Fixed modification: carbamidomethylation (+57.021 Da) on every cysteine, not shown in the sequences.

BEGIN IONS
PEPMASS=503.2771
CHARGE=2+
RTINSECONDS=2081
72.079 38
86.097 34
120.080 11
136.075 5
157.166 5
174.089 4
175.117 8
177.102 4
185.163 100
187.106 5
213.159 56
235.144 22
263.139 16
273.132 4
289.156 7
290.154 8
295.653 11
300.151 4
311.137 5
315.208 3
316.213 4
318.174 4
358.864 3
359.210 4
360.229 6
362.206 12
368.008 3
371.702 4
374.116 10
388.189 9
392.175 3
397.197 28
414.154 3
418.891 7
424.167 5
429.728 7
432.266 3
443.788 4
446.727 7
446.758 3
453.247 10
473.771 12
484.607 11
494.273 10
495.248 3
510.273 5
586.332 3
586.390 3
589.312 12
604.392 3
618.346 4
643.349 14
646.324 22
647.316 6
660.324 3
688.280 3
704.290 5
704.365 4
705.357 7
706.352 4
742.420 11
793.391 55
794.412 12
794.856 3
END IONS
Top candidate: LVFGSNVNR
Chance of being right: 0.95
Other possibilities: none close
PTMs: none | Chemical formula: C44H72N14O13 | Precursor mass error: -0.7 ppm | Share of listed intensity explained: 57% | From protein: Ubiquitin fusion degradation protein 1-like protein (L484_004482, W9QMV4) | Protein positions: 281-289 | Residues whose order the peaks leave open: S5-V7
Identified fragments: 72.079 imm V, 86.097 imm L/I, 120.080 imm F, 175.117 y1, 185.163 a2, 213.159 b2, 289.156 y2, 360.229 b3, 388.189 y7-H2O(2+), 397.197 y7(2+), 446.727 y8(2+), 494.273 p-H2O(2+), 589.312 y5, 646.324 y6, 793.391 y7

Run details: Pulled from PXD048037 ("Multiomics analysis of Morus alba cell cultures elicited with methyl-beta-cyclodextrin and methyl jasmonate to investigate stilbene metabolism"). The sample originates from Morus alba. The sample: material: suspension culture cells; extract: total protein, phenol extraction, tryptic digest; time: 24 h. Protease: trypsin. MS instrument: 6550 iFunnel Q-TOF LC/MS | fragmentation: CID.